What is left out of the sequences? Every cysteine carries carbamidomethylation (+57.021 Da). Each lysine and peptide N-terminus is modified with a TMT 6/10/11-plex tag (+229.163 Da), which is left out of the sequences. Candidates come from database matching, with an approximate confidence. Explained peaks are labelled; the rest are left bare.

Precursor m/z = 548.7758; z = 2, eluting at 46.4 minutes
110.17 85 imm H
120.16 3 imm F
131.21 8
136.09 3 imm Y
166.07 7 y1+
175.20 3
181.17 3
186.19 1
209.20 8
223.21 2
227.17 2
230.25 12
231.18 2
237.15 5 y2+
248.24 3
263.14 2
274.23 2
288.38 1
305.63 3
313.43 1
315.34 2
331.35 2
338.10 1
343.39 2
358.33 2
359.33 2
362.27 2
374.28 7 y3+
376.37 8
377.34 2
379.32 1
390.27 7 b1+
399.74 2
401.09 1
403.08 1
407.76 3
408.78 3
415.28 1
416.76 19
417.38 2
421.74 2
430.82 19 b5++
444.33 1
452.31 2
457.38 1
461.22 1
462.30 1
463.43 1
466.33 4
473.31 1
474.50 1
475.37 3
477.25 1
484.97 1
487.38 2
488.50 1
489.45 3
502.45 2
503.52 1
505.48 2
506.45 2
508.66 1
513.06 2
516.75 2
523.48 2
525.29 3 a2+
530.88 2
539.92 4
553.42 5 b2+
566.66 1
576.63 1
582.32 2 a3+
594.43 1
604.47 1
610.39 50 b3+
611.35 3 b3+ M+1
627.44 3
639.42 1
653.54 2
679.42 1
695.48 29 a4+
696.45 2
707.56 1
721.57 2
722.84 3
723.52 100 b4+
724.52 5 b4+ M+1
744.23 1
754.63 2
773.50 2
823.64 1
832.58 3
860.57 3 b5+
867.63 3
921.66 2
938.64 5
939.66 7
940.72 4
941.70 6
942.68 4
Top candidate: CYGLHAF
Probability: 95%
Also possible: none
Molecular formula: C48[13C]4H74N11[15N]O12S; Calculated monoisotopic mass: 1095.5374 Da; Error: -0.4 ppm; Backbone bonds with an ion: 6 of 6; Species: Homo sapiens; Observed mass: 1095.537 Da; Cleavage: one end was not made by the enzyme; Order not shown by the fragments: none

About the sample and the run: Organism(s): Homo sapiens. Proteolytic enzyme: trypsin. Instrument: Orbitrap Fusion (fragmentation by HCD). Fragments were measured at unit resolution, so match them within 0.5 m/z.